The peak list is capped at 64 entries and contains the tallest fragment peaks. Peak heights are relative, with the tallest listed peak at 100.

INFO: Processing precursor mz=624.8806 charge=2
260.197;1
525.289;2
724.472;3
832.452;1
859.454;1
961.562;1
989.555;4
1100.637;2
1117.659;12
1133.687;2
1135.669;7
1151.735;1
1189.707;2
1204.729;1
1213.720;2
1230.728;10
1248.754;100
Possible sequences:
1) RPRDIHTIKI - high, 90%
Chemical formula: C55H97N19O14
Calculated mass: 1247.7462 Da
Matched intensity: 82%
Backbone bonds with an ion: 3 of 9
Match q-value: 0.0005
Protein: C2 domain-containing protein 3 (C2CD3, Q4AC94)
Protein positions: 211-220
Protein's organism: Homo sapiens
Precursor neutral mass: 1247.747 Da
Peak identities: y2 = 260.20, b4 = 525.29, y6 = 724.47, b7-NH3 = 859.45, b8 = 989.56, b9-NH3 = 1100.64, b9 = 1117.66, precursor = 1248.75

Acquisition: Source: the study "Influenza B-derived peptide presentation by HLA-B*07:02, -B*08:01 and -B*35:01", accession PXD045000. Taxonomy: Homo sapiens. Sample conditions: strain: C1R.B*07:02; material: B-lymphoblastoid cells; genotype: transfected with HLA-B*07:02; treatment: uninfected; extract: HLA class I peptides immunopurified with W6/32 antibody; fraction: pool 5. Peptides analyzed as is, no protease digest. Acquisition instrument: Q Exactive.